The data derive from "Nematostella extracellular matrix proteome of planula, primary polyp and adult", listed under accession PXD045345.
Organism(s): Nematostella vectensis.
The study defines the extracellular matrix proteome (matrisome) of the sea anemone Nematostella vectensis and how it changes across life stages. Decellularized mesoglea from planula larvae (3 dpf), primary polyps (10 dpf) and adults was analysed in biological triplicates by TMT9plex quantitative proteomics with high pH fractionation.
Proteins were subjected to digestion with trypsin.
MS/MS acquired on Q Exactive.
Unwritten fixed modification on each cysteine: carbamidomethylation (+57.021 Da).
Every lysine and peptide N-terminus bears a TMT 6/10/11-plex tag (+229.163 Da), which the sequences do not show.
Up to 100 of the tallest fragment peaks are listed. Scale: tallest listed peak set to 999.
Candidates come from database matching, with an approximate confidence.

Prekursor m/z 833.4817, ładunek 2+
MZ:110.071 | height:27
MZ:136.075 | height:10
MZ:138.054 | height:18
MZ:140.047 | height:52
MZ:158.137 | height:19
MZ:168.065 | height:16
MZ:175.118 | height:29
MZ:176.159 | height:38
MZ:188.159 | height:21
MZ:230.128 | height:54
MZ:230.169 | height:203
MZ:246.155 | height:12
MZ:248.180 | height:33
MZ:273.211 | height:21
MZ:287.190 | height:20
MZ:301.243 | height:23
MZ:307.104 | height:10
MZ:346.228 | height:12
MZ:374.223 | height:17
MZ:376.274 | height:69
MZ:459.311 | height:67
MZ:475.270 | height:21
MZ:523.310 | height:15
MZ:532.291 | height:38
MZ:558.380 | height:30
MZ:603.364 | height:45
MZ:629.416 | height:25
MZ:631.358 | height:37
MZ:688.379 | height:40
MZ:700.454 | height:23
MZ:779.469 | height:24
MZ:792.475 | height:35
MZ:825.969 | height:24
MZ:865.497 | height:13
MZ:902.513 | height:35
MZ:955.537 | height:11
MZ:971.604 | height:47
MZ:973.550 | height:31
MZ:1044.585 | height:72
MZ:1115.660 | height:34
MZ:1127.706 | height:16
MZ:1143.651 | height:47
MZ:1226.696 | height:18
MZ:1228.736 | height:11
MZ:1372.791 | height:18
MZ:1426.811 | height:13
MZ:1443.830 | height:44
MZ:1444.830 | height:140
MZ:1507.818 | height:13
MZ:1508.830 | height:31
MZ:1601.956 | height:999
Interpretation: GSTGVGLTAAVM[+15.9949]K
Est. probability: 0.99
Not ruled out: none found
Modifications: oxidation on M12
Calculated monoisotopic mass: 1664.9537 Da
Error: -2.9 ppm
Bonds covered: 12 of 12
Species: Nematostella vectensis
Residues the ladder does not order: none
Interpreted peaks:
- whole tag, 230.169
- b1+, 287.190
- a2+, 346.228
- b2+, 374.223
- y1+, 376.274
- y2-CH4SO+, 459.311
- b3+, 475.270
- y2+, 523.310
- b4+, 532.291
- y3-CH4SO+, 558.380
- a5+, 603.364
- y4-CH4SO+, 629.416
- b5+, 631.358
- b6+, 688.379
- y5-CH4SO+, 700.454
- y6+, 865.497
- b8+, 902.513
- b9-H2O+, 955.537
- y8-CH4SO+, 971.604
- b9+, 973.550
- b10+, 1044.585
- a11+, 1115.660
- b11+, 1143.651
- b12-CH4SO+, 1226.696
- y11-CH4SO+, 1228.736